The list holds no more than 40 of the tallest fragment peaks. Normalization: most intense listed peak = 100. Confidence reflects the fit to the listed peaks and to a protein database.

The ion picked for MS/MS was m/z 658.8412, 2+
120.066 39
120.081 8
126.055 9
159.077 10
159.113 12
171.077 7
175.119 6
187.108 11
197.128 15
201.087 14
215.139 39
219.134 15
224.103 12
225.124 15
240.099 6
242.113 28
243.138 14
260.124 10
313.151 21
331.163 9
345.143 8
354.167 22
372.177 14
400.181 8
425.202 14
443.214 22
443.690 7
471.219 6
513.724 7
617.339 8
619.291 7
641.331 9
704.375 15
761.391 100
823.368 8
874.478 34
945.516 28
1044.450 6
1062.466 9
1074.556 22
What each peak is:
m/z 175.119: y1 +R
m/z 617.339: y6
m/z 704.375: y7 +S
m/z 761.391: y8 +G
m/z 874.478: y9 +L
m/z 945.516: y10 +A
m/z 1074.556: y11 +E
m/z 243.138: b2 +EI
m/z 372.177: b3 +E
m/z 443.214: b4 +A
m/z 225.124: b2-H2O
m/z 354.167: b3-H2O
m/z 425.202: b4-H2O
m/z 215.139: a2
m/z 201.087: int EA
Shortlist: {"EIEALGSNSGALR": "near certain, 99%"}
Elemental formula: C54H93N17O21
Calculated mass: 1315.6732 Da
Intensity explained: 56%
Bonds covered: 7 of 12
Protein match: Peptidyl-prolyl cis-trans isomerase (AO090120000215, Q2U6J1)
Residues: 148-160
Protein's organism: Aspergillus oryzae
Residues the ladder does not order: E1-I2, N8-L12

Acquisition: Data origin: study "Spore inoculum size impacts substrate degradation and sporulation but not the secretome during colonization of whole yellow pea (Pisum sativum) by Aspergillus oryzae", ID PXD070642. The study's record names Lathyrus oleraceus and Aspergillus oryzae RIB40. Recorded for this sample: material: aqueous extract of colonized pea; time: 7 days; medium: whole yellow pea (solid-state fermentation). Proteolysis: trypsin. What were the spectra measured on? Orbitrap Exploris 480.